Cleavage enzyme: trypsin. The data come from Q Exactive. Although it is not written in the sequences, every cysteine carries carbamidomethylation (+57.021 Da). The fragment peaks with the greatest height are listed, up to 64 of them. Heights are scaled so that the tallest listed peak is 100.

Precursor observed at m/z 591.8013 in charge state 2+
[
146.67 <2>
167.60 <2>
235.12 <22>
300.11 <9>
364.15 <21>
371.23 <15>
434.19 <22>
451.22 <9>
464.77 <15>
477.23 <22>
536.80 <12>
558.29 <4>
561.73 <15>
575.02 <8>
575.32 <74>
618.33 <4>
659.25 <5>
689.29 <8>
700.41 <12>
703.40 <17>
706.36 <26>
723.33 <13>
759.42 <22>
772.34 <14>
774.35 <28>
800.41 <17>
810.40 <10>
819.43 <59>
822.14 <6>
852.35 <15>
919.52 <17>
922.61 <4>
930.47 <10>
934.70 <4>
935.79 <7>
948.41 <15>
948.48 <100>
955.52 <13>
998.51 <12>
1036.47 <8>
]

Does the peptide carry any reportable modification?
Negative.

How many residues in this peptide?
9 residues long.

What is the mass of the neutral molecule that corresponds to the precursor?
1181.588 Da, which is the difference m/z − 1.00728 multiplied by 2.

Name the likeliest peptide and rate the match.
AYELMWELK
Posterior probability: 98%
Not ruled out: none found

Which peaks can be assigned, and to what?
575.32 y4, 706.36 y5, 819.43 y6, 948.48 y7, 364.15 b3, 477.23 b4, 1036.47 b8, 371.23 y3-H2O, 558.29 y4-NH3, 930.47 y7-H2O

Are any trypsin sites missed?
No.

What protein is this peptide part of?
D-lactate dehydrogenase (cytochrome) (CHLRE_06g288700v5, A8J2E9), residues 626 to 634; number of other genes with the same peptide: 1.

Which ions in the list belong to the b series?
b3, b4 and b8.